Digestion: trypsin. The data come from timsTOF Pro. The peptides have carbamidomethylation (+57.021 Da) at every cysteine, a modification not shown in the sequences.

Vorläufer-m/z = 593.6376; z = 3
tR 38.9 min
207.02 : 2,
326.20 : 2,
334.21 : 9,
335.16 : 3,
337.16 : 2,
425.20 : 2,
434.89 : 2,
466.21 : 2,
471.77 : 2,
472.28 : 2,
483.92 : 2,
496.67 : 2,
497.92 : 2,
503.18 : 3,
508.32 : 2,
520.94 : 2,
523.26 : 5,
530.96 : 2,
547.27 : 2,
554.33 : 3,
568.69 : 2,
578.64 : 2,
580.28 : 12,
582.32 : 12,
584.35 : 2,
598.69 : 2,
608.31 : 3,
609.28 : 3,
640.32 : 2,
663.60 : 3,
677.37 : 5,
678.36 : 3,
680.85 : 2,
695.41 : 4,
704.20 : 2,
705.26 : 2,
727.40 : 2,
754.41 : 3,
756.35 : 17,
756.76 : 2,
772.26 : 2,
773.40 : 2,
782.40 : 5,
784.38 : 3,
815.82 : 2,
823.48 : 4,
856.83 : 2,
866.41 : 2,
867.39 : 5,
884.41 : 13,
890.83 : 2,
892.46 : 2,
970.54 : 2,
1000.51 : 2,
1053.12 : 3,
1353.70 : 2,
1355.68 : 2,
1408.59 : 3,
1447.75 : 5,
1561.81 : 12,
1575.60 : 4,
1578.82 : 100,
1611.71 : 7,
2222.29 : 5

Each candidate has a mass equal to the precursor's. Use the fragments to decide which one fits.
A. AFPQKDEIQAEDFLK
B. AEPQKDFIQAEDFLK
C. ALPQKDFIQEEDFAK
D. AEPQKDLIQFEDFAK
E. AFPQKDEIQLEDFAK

The answer is D. b and y ions with a match: 0 for A, 3 for B, 1 for C, 7 for D and 1 for E.

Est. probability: 99%
Fragment ions: 335.16 b6^2, 547.27 y9-NH3^2, 582.32 int PQKDL, 609.28 y5, 754.41 a7, 756.35 y6, 782.40 b7, 866.41 y7-H2O, 867.39 y7-NH3, 884.41 y7, 1353.70 y11, 1561.81 y13-NH3, 1578.82 y13